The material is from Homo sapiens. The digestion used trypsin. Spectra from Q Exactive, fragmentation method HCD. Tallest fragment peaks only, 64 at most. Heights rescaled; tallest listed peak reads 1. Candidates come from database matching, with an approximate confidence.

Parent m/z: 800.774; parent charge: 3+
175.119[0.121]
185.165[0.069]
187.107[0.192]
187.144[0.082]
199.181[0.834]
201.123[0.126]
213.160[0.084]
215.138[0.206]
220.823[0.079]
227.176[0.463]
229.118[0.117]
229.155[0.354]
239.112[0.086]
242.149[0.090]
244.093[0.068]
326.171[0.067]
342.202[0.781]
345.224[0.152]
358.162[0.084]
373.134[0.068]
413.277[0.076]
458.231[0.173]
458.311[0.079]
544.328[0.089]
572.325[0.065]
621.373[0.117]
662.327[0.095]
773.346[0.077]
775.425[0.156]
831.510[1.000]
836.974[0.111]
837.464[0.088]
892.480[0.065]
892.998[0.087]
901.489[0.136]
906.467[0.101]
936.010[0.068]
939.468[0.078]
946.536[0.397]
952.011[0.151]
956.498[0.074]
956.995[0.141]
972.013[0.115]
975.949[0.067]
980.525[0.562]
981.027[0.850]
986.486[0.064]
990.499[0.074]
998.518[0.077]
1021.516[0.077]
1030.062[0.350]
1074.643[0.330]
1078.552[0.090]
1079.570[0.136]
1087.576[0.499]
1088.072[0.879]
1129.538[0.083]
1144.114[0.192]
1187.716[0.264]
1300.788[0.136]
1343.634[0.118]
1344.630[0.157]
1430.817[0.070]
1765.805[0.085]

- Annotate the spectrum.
  175.12 is y1; 345.22 is y3; 458.31 is y4; 621.37 is y5; 831.51 is y7; 946.54 is y8; 1074.64 is y9; 1187.72 is y10; 1300.79 is y11; 836.97 is y14^2; 901.49 is y15^2; 952.01 is y16^2; 980.53 is y17^2; 1030.06 is y18^2; 1087.58 is y19^2; 1144.11 is y20^2; 227.18 is b2; 342.20 is b3; 972.01 is b17^2; 892.48 is y15-18^2; 1078.55 is y19-18^2; 199.18 is a2; 201.12 is internal LD-28; 229.12 is internal LD; 244.09 is internal EN; 326.17 is internal DPL; 373.13 is internal ENE; 981.03 is y17^2 M+1; 1088.07 is y19^2 M+1

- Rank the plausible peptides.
  ILDVGTENEELLKDPLYIGLR
Confidence in the match: almost certain

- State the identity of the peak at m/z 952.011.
  The peak at m/z 952.011 belongs to y16^2, i.e. the last 16 residues (TENEELLKDPLYIGLR), charge 2+.